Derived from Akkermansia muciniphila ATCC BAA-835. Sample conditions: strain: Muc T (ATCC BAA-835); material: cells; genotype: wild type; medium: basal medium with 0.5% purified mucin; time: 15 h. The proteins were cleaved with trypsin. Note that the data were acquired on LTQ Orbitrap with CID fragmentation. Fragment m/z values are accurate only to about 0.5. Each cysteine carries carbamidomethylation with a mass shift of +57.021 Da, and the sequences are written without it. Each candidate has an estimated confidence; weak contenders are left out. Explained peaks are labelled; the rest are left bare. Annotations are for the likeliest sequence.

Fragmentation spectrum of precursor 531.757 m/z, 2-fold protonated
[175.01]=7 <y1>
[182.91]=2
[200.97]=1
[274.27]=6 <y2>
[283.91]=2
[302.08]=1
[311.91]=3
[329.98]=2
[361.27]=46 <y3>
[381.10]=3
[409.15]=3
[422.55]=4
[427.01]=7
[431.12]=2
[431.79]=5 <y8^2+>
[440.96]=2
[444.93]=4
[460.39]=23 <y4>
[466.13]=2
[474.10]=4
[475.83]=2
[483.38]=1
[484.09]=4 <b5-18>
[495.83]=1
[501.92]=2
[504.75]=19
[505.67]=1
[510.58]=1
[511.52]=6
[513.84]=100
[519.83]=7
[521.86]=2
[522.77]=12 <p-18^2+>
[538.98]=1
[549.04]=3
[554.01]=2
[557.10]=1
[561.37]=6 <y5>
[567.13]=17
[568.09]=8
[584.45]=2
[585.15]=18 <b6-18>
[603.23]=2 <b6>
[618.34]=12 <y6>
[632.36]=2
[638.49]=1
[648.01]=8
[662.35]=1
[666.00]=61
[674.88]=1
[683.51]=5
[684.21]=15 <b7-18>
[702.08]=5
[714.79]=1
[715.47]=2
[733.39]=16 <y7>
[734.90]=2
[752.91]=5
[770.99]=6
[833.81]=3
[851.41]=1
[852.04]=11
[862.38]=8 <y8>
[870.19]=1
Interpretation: EAEDGTVSVR (confident)
Modifications: none; Calculated mass: 1061.4989 Da; From protein: Threonine--tRNA ligase (thrS, B2UMJ4); Residues: 589-598; Protein's organism: Akkermansia muciniphila; Residues whose order the peaks leave open: E1-A2